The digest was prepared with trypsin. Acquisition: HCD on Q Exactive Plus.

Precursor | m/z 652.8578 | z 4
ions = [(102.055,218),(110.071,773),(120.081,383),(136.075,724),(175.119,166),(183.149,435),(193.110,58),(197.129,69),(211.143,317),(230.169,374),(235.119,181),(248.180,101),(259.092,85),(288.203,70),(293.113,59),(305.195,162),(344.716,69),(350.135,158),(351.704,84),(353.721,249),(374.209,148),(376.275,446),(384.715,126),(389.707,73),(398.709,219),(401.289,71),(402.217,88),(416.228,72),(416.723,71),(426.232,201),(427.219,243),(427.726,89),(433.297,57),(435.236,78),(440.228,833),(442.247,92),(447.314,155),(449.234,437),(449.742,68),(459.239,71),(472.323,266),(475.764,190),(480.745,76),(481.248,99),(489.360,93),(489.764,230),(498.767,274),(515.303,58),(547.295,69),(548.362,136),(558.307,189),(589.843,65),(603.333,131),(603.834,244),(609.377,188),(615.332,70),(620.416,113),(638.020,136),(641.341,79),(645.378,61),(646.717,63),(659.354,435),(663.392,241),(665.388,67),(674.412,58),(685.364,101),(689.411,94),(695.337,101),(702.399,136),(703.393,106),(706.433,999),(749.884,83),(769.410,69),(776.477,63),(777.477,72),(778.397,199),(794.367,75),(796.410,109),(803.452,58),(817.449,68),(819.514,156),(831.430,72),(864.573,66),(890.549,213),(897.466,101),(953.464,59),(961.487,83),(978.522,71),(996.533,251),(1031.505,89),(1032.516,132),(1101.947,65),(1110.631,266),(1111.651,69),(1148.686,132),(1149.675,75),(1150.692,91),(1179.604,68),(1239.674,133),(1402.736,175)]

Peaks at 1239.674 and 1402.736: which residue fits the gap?
A residue mass of 163.063, that of tyrosine (Y), matches the observed gap of 163.062.

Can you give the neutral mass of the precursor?
Result 2607.402 Da; calc: (m/z − 1.00728) × 4.

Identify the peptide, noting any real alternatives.
(+229.16)-GDGVTHTVPIYEGYALPHAILR
Probability correct: 0.99

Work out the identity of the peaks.
102.055 [Imm-E], 110.071 [Imm-H], 136.075 [Imm-Y], 175.119 [y1], 183.149 [PI-CO internal], 197.129 [VP internal], 211.143 [PI internal], 230.169 [tag ion], 235.119 [PH internal], 288.203 [y2], 293.113 [YE internal], 305.195 [y5^2+], 350.135 [YEG internal], 353.721 [y6^2+], 374.209 [PIY internal], 389.707 [b6-H2O^2+], 398.709 [b6^2+], 401.289 [y3], 402.217 [b2], 435.236 [HTVP internal], 440.228 [b7-H2O^2+], 449.234 [b7^2+], 459.239 [b3], 472.323 [y4], 489.764 [b8-H2O^2+], 498.767 [b8^2+], 547.295 [b9^2+], 558.307 [b4], 603.834 [b10^2+], 609.377 [y5], 641.341 [b5-H2O], 659.354 [b5], 685.364 [b11^2+], 689.411 [y6-NH3], 706.433 [y6], 749.884 [b12^2+], 778.397 [b13^2+], 796.410 [b6], 819.514 [y7], 890.549 [y8], 897.466 [b7], 978.522 [b8-H2O], 996.533 [b8], 1110.631 [y10], 1239.674 [y11], 1402.736 [y12]

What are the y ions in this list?
y1, y2, y3, y4, y5, y6, y7, y8, y10, y11 and y12.

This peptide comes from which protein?
Actin, cytoplasmic 2 (ACTG1, Q5ZMQ2), residues 156 to 177 (not unique: other genes encoding it, 6).